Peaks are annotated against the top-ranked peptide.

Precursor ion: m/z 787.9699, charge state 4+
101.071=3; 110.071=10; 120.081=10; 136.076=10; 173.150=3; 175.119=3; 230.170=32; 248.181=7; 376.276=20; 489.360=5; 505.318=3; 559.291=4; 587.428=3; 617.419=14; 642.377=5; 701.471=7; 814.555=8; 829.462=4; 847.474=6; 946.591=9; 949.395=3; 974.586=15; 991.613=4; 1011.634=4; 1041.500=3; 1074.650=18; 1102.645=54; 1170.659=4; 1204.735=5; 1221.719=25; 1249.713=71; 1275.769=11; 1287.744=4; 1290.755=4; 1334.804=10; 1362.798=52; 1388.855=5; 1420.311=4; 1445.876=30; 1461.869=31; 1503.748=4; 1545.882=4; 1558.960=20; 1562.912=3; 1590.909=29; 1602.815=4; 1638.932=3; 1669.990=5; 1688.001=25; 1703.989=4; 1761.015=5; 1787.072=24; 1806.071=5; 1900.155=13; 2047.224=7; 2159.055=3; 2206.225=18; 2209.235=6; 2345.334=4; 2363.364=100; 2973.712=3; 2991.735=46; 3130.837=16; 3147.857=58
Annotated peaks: 376.28 is y1, 489.36 is y2, 617.42 is y3, 847.47 is y5, 1204.74 is y6, 1275.77 is y7, 1388.86 is y8, 1445.88 is y9, 1558.96 is y10, 1688.00 is y11, 1787.07 is y12, 1900.16 is y13, 2047.22 is y14, 587.43 is b1, 701.47 is b2, 814.56 is b3, 974.59 is b4, 1102.65 is b5, 1249.71 is b6, 1362.80 is b7, 1461.87 is b8, 1590.91 is b9, 1703.99 is b10, 1761.02 is b11, 829.46 is y5-H2O, 1669.99 is y11-H2O, 946.59 is a4, 1074.65 is a5, 1221.72 is a6, 1334.80 is a7, 1562.91 is a9, 101.07 is immonium Q, 120.08 is immonium F, 230.17 is tag ion
Peptide candidates:
* (tmt)-K(tmt)NIC(cam)QFLVEIGLAK(tmt)DDQLK(tmt), probability 99%
Molecular formula: C131[13C]16H246N30[15N]4O38S | Theoretical neutral mass: 3147.8501 Da | Source protein: Eukaryotic translation initiation factor 1 (EIF1, P41567) | Observed mass: 3147.850 Da

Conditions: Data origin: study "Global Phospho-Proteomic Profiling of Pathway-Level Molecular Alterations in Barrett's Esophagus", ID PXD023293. Sample species: Homo sapiens. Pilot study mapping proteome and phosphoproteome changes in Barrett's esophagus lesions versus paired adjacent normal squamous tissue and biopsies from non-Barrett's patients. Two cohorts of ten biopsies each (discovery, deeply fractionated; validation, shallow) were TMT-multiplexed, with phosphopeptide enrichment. The sample: material: esophageal biopsy; multiplexed: Barrett's esophagus, paired adjacent normal and non-Barrett's control biopsies. Proteolysis: trypsin. Mass spectrometer: Q Exactive HF-X. The peak lists were processed by MaxQuant, which moves fragments of known charge to their 1+ m/z.